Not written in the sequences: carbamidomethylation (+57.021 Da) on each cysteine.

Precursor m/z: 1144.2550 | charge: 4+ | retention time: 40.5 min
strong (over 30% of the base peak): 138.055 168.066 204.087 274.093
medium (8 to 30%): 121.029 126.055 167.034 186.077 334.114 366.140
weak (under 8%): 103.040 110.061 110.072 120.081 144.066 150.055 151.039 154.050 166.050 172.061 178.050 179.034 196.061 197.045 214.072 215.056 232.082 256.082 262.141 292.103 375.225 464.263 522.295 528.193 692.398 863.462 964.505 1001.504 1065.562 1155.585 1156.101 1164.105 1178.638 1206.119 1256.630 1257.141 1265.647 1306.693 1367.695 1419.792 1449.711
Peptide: VLN[+2245.7990]HSDNQLQLTTGNGLFIDK as its M+1 isotope (very likely)
Calculated mass: 4571.9907 Da; Matched intensity: 78%; Precursor neutral mass: 4572.991 Da (M+1 peak); Order not fixed by the main ion series: V1-H4, S5-Q8, G14-N15, G16-L17, D20-K21
Interpreted peaks:
ion	m/z
y(2)	262.141
y(3)	375.225
y(4)	522.295
y(6)	692.398
y(8)	863.462
y(9)	964.505
y(10)	1065.562
y(11)	1178.638
y(12)	1306.693
y(13)	1419.792
b(4)	464.263
HexNAc fragment oxonium	138.055
HexNAc fragment oxonium	144.066
HexNAc-2H2O oxonium	168.066
HexNAc-H2O oxonium	186.077
HexNAc oxonium	204.087
NeuAc-H2O oxonium	274.093
NeuAc oxonium	292.103
HexHexNAc oxonium	366.140
Hex2HexNAc oxonium	528.193
Y0^2	1164.105
Y1^2	1265.647
imm. H	110.072
imm. F	120.081

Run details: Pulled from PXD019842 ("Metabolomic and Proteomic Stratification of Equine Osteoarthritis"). Organism: Equus caballus. Recorded for this sample: material: synovial fluid; extract: native (no depletion). Proteins were digested with trypsin. Acquisition instrument: Q Exactive.